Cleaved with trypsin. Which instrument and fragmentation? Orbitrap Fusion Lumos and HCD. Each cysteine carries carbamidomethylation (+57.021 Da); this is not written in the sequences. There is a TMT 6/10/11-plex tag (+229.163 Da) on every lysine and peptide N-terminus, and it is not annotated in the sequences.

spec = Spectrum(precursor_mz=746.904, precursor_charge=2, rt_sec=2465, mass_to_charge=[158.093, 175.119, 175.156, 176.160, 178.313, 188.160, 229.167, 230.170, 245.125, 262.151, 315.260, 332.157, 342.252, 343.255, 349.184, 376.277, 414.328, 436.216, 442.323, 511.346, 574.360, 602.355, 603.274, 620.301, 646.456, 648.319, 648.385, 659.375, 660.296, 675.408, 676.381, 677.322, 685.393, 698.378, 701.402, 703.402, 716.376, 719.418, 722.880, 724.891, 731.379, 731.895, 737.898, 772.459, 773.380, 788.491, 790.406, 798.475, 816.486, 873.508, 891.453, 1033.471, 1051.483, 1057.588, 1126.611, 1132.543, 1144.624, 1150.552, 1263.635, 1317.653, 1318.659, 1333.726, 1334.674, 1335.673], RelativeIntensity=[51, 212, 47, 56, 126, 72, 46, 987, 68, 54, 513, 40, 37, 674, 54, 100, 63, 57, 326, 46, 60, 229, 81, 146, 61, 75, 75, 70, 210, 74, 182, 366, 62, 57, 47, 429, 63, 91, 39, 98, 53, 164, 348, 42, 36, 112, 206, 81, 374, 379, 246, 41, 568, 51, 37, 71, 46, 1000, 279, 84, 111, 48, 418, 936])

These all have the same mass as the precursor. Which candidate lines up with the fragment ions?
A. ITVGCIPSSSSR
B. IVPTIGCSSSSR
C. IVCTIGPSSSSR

IVCTIGPSSSSR, candidate C. Matching the b and y ions to the spectrum gives 10 for A, 10 for B and 18 for C.

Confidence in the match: 99%
Matched peaks: y1-NH3 at 158.093; y1 at 175.119; intact tag at 230.170; y2-NH3 at 245.125; y2 at 262.151; a1 at 315.260; y3-NH3 at 332.157; b1 at 343.255; y3 at 349.184; a2 at 414.328; y4 at 436.216; b2 at 442.323; a3 at 574.360; b3 at 602.355; y6-NH3 at 603.274; y6 at 620.301; y7-NH3 at 660.296; a4 at 675.408; y7 at 677.322; b4-H2O at 685.393; b4 at 703.402; precursor-H2O²⁺ at 737.898; y8-NH3 at 773.380; a5 at 788.491; y8 at 790.406; b5-H2O at 798.475; b5 at 816.486; b6 at 873.508; y9 at 891.453; y10-H2O at 1033.471; y10 at 1051.483; b8 at 1057.588; b9-H2O at 1126.611; y11-H2O at 1132.543; b9 at 1144.624; y11 at 1150.552